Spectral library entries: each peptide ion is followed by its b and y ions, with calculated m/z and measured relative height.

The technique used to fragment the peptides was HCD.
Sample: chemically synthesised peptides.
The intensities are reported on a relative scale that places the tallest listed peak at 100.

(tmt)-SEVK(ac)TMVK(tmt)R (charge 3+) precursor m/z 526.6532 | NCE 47
175.119 100 y1
266.692 6 y2++
317.202 26 b1
358.213 11 b4++
408.737 12 b5++
432.270 9 y5++
446.245 80 b2
517.323 29 y6++
545.313 35 b3
566.857 23 y7++
702.420 20 b8++
715.419 39 b4
762.486 14 y4
816.466 27 b5
863.533 14 y5
947.507 14 b6
1033.639 16 y6
1046.575 9 b7

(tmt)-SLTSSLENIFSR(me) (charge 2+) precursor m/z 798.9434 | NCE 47
189.135 77 y1
276.167 12 y2
317.202 100 b1
390.206 2 y6++
423.235 7 y3
430.286 40 b2
531.334 31 b3
536.319 4 y4
618.366 27 b4
650.362 13 y5
705.398 54 b5
779.405 2 y6
818.482 18 b6
892.489 1 y7
947.525 24 b7
1061.568 13 b8
1066.553 2 y9
1167.600 3 y10

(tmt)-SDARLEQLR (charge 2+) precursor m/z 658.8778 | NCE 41
175.119 100 y1
288.203 9 y2
317.202 9 b1
416.262 22 y3
432.229 50 b2
443.267 93 y7++
451.251 14 b6++
515.280 10 b7++
545.304 13 y4
571.822 8 b8++
885.526 19 y7
901.494 10 b6
1029.553 9 b7

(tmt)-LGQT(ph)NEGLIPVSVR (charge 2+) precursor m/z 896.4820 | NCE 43
175.119 100 y1
274.187 16 y2
343.254 83 b1
361.219 27 y3
400.276 59 b2
460.288 6 y4
528.334 44 b3
557.341 94 y5
670.425 18 y6
783.509 6 y7
840.530 46 y8
969.573 12 y9
1009.455 9 b7
1083.616 19 y10

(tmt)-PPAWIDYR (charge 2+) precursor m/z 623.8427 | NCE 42
175.119 22 y1
327.223 2 b1
338.182 100 y2
453.209 2 y3
495.313 13 b3
681.392 11 b4
752.373 1 y5
794.476 2 b5
909.503 10 b6
920.462 5 y7

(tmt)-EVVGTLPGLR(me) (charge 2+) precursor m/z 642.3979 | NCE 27
189.135 100 y1
302.219 6 y2
359.213 92 b1
456.293 38 y4
458.281 77 b2
557.350 60 b3
569.377 6 y5
614.371 68 b4
670.425 13 y6
715.419 31 b5
727.446 55 y7
826.515 49 y8
828.503 83 b6
925.583 39 y9
982.577 14 b8
1095.661 31 b9

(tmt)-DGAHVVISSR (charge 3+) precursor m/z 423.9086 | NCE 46
175.119 28 y1
262.151 6 y2
305.661 10 b4++
345.197 57 b1
349.183 12 y3
402.219 53 b2
462.267 18 y4
463.264 4 y9++
473.256 100 b3
561.336 22 y5
610.315 13 b4
660.404 7 y6